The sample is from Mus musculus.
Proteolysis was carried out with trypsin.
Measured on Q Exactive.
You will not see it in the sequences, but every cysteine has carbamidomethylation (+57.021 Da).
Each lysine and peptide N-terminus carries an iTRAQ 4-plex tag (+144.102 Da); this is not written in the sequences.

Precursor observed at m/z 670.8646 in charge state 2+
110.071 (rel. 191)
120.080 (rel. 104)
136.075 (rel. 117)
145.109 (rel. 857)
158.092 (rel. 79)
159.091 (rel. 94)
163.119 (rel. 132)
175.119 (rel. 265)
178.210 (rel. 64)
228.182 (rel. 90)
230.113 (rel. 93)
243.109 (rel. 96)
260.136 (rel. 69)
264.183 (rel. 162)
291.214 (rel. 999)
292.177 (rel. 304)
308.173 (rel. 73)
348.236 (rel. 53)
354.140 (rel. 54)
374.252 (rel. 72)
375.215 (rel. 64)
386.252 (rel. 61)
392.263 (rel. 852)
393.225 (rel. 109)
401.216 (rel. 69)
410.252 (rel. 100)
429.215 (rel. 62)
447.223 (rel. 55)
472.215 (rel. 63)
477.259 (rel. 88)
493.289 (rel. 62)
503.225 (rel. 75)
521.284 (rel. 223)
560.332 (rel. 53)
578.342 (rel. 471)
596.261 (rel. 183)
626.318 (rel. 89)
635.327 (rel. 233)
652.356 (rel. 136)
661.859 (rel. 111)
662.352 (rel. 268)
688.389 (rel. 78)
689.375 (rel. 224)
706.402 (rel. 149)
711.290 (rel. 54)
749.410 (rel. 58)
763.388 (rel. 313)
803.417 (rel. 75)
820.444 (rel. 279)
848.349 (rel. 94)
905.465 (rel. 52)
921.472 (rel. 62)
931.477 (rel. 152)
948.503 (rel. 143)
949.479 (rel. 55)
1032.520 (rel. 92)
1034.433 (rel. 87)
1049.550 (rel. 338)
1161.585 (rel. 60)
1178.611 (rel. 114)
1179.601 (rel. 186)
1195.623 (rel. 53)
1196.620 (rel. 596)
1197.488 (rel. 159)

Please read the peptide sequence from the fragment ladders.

The precursor at m/z 670.8646, charge 2+, has a neutral mass of 1339.715 Da.

y series, reading in from the C-terminus, initial value water plus a proton (19.018):
y1 291.214: +272.196 = K(+144.10)
y2 392.263: +101.049 = T
y3 578.342: +186.079 = W
y4 706.402: +128.060 = Q
y5 820.444: +114.042 = N
y6 948.503: +128.059 = Q
y7 1049.550: +101.047 = T
Intact peptide (MH+) less the final y ion: 291.17 = F with the terminal +144.10

From a start of one proton (1.007), the b ions read from the N-terminal end:
b1 292.177: +291.170 = F with the terminal +144.10
b2 393.225: +101.048 = T
b3 521.284: +128.059 = Q
b4 635.327: +114.043 = N
b5 763.388: +128.061 = Q
Beyond the last b ion, up to the whole peptide (MH+, less water): 559.32 = a stretch of undetermined residues

It matches FTQNQWTK, which is 1339.713 Da by calculation.

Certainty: 99%
Annotated peaks: 291.214 (y1) | 392.263 (y2) | 578.342 (y3) | 706.402 (y4) | 820.444 (y5) | 948.503 (y6) | 1049.550 (y7) | 292.177 (b1) | 393.225 (b2) | 521.284 (b3) | 635.327 (b4) | 763.388 (b5) | 374.252 (y2-H2O) | 560.332 (y3-H2O) | 688.389 (y4-H2O) | 689.375 (y4-NH3) | 803.417 (y5-NH3) | 931.477 (y6-NH3) | 375.215 (b2-H2O) | 264.183 (a1) | 493.289 (a3) | 661.859 (p-H2O^2) | 662.352 (p-NH3^2) | 230.113 (internal TQ) | 243.109 (internal QN) | 472.215 (internal TQNQ) | 120.080 (immonium F) | 159.091 (immonium W) | 145.109 (whole tag)